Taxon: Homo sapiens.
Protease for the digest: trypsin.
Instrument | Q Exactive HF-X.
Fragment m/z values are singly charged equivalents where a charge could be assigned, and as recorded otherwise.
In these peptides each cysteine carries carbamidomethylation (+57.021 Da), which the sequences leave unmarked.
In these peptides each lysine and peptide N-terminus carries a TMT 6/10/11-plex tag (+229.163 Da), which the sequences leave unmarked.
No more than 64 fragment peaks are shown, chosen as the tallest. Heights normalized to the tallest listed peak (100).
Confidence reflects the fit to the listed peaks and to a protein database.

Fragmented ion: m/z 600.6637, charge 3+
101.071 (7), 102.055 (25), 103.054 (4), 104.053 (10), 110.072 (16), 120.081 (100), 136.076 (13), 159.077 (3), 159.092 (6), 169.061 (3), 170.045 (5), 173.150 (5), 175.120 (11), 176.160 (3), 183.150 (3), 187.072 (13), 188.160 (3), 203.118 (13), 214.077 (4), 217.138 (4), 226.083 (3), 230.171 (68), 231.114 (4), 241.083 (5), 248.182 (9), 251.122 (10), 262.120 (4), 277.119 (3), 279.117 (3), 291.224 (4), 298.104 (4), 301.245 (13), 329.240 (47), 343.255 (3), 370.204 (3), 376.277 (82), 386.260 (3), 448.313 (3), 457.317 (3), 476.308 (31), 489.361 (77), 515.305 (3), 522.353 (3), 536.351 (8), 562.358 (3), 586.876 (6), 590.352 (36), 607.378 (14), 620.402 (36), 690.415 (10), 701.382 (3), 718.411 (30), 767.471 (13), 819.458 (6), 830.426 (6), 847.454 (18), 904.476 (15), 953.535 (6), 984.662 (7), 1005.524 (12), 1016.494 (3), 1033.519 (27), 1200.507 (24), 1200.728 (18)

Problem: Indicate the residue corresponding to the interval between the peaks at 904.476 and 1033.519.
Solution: With a residue mass of 129.043, glutamate (E) matches the gap of 129.043.

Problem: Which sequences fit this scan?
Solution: VFNQEGEFMLK (confidence 99%)

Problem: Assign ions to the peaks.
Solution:
ion	m/z
imm(Q)	101.071
imm(E)	102.055
imm(M)	104.053
imm(F)	120.081
int EG-CO	159.077
int EG-H2O	169.061
int EG	187.072
cleaved tag	230.171
int FM-CO	251.122
int FN	262.120
int EF	277.119
int FM	279.117
a1	301.245
b1	329.240
y1	376.277
a2	448.313
b2	476.308
y2	489.361
a3	562.358
b3	590.352
y3	620.402
a4	690.415
b4-NH3	701.382
b4	718.411
y4	767.471
a5	819.458
b5-NH3	830.426
b5	847.454
b6	904.476
y6	953.535
a7	1005.524
b7-NH3	1016.494
b7	1033.519

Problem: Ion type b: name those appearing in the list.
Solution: b1, b2, b3, b4, b5, b6 and b7.

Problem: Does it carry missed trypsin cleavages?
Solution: None.